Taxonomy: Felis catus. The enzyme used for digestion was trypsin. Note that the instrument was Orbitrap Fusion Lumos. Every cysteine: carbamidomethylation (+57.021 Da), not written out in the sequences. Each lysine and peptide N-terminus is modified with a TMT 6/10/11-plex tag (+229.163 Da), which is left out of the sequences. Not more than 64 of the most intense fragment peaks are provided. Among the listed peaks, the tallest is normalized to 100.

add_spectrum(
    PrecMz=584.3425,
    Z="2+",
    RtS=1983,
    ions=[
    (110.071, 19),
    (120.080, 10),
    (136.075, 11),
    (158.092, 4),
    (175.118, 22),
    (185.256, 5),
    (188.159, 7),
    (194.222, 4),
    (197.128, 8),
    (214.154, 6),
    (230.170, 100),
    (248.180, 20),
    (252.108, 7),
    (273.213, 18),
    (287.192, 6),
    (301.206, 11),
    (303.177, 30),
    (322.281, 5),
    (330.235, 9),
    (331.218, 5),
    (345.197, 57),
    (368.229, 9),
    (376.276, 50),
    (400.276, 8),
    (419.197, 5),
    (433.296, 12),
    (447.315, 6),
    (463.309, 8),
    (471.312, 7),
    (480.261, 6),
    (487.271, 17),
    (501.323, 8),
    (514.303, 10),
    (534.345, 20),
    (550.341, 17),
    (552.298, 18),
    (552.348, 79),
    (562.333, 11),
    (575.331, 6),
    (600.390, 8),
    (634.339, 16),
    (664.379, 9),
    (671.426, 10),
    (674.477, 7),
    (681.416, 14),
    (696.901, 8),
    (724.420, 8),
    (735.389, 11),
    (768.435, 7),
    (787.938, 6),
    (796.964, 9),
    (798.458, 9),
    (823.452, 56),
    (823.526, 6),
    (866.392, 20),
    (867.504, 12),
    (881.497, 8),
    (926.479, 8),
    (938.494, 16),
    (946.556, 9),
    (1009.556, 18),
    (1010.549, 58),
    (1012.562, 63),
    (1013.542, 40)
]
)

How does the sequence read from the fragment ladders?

Precursor m/z = 584.3425, charge = 2+, neutral mass = 1166.670 Da.

y series, reading in from the C-terminus, initial value water plus a proton (19.018):
y1 376.276: +357.258 = K(+229.16)
y2 433.296: +57.020 = G
y3 534.345: +101.049 = T
y4 681.416: +147.071 = F
y6 881.497: +200.081 = a gap, perhaps A + E
End of the y ladder to MH+: 286.18 = G with the terminal +229.16

b series from the N-terminal end, starting value H+ (1.007):
b1 287.192: +286.185 = G with the terminal +229.16
b3 487.271: +200.079 = a gap, perhaps A + E
b4 634.339: +147.068 = F
b5 735.389: +101.050 = T
Step from the final b ion to the whole peptide (MH+ - H2O): 414.28 = a gap, perhaps G + K(+229.16)

The steps fix G<gap 200.079>FTGK, where a mass stands for residues that they leave open.

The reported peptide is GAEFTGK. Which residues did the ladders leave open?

AE weighs 200.080, for the gap of 200.079.
The peptide's calculated mass is 1166.670 Da.

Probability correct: 98%
Fragment assignments: y1 (376.276) | y2 (433.296) | y3 (534.345) | y4 (681.416) | y6 (881.497) | b1 (287.192) | b3 (487.271) | b4 (634.339) | b5 (735.389) | y4-NH3 (664.379) | a2 (330.235) | precursor-H2O^2+ (575.331) | immonium F (120.080) | whole tag (230.170)